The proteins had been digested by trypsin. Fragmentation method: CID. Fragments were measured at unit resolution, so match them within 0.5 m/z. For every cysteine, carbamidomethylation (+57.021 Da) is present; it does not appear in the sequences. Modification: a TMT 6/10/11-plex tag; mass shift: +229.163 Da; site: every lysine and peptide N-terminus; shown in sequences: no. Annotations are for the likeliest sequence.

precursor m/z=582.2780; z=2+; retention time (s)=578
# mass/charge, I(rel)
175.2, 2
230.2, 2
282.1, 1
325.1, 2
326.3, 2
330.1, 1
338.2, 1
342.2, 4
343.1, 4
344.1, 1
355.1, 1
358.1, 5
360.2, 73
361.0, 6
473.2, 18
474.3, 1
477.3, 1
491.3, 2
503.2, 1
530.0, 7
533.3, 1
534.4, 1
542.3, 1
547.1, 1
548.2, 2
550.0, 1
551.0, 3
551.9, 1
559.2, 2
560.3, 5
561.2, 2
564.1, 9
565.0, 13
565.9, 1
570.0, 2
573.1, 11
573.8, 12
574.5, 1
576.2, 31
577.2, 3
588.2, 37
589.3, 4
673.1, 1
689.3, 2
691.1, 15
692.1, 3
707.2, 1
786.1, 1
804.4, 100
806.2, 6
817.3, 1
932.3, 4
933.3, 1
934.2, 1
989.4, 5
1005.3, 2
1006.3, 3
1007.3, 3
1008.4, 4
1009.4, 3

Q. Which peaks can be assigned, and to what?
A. y3 360.2, y5 576.2, y6 691.1, y7 806.2, b1 358.1, b2 473.2, b3 588.2, b5 804.4, b6 932.3, b7 989.4, y3-H2O 342.2, a3 560.3, prec-H2O^2 573.1, b2+i 474.3, y5+i 577.2, b3+i 589.3, y6+i 692.1, b6+i 933.3

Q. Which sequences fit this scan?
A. QDDTDQGR (0.99)

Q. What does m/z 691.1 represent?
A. m/z: 691.1 | Ion: y6 | Description: the last 6 residues (DTDQGR), charge 1+

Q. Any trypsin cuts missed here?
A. No site was missed.

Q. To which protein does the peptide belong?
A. E3 ubiquitin-protein ligase Praja-2 (Pja2, Q80U04), residues 269 to 276.

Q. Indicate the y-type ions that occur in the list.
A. y3, y5, y6 and y7.